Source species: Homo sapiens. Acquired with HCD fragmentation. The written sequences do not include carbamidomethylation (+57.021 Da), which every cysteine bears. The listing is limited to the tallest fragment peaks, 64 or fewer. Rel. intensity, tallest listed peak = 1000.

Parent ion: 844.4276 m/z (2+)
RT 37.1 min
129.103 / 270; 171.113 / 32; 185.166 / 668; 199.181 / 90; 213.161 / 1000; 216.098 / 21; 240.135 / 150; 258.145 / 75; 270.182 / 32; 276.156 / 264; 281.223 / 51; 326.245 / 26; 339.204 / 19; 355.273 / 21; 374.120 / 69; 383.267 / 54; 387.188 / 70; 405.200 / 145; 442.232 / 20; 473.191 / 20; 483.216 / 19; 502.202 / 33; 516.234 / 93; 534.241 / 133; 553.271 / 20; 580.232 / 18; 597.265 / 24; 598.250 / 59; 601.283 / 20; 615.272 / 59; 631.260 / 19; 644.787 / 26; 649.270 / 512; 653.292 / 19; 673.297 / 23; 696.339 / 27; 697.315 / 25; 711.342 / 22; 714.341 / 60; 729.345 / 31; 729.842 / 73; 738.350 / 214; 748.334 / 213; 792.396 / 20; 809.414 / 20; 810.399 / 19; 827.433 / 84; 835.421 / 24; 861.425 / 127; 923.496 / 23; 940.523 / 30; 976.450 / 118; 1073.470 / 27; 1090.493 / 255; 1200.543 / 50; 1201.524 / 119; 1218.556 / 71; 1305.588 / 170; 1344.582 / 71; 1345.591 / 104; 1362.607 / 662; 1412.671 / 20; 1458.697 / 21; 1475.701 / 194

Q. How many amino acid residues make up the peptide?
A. The peptide has 15 residues.

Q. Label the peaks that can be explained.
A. 276.156 is y2+, 405.200 is y3+, 534.241 is y4+, 649.270 is y5+, 748.334 is y6+, 861.425 is y7+, 976.450 is y8+, 1090.493 is y9+, 1218.556 is y10+, 1305.588 is y11+, 653.292 is y11++, 1362.607 is y12+, 1475.701 is y13+, 738.350 is y13++, 213.161 is b2+, 326.245 is b3+, 383.267 is b4+, 827.433 is b8+, 258.145 is y2-H2O+, 387.188 is y3-H2O+, 516.234 is y4-H2O+, 631.260 is y5-H2O+, 1073.470 is y9-NH3+, 1200.543 is y10-H2O+, 1201.524 is y10-NH3+, 644.787 is y11-NH3++, 1345.591 is y12-NH3+, 673.297 is y12-NH3++, 729.345 is y13-H2O++, 729.842 is y13-NH3++, 809.414 is b8-H2O+, 810.399 is b8-NH3+, 185.166 is a2+, 355.273 is a4+, 835.421 is precursor-H2O++, 171.113 is IG internal, 216.098 is SQ internal, 374.120 is DEE internal, 442.232 is NDLV internal, 473.191 is VDEE internal

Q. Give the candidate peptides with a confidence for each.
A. VLIGSQNDLVDEEKE
Assignment confidence: 0.99

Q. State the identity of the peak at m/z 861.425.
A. It is y7+ at m/z 861.425: the last 7 residues (LVDEEKE), charge 1+.

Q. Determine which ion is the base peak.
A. The ion b2+ gives the peak at m/z 213.161; it corresponds to the first 2 residues (VL), charge 1+.